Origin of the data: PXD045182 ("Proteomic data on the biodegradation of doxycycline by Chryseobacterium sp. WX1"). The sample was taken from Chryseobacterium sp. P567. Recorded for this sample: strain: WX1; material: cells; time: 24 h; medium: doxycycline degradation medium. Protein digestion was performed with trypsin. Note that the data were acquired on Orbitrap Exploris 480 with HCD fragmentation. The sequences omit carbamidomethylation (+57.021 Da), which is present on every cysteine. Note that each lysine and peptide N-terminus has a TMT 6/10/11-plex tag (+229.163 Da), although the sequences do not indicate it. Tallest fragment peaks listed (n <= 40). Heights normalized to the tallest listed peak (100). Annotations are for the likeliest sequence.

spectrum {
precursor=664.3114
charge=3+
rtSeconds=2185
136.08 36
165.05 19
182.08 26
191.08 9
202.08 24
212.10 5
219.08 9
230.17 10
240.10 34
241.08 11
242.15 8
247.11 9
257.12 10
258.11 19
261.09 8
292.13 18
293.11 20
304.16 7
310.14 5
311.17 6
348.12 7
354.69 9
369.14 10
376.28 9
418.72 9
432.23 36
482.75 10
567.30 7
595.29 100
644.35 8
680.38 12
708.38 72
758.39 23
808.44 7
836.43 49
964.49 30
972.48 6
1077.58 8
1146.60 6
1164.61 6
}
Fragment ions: y1 +Y at 182.08, y2 +Q at 310.14, b2 +SD at 432.23, b3 +Y at 595.29, b4 +L at 708.38, b5 +Q at 836.43, b6 +Q at 964.49, b7 +L at 1077.58, b8 +S at 1164.61, y2-H2O at 292.13, y2-NH3 at 293.11, b8-H2O at 1146.60, a3 at 567.30, a4 at 680.38, a5 at 808.44, internal SM-CO at 191.08, internal SM at 219.08, internal EQ-H2O at 240.10, internal LQ at 242.15, internal QQ at 257.12, internal EQ at 258.11, internal ME at 261.09, internal SME at 348.12, Y immonium at 136.08, whole tag at 230.17
Shortlist:
  SDYLQQLSMEQEQY, probability 0.99
Formula: C83[13C]4H132N19[15N]O31S; Theoretical neutral mass: 1989.9193 Da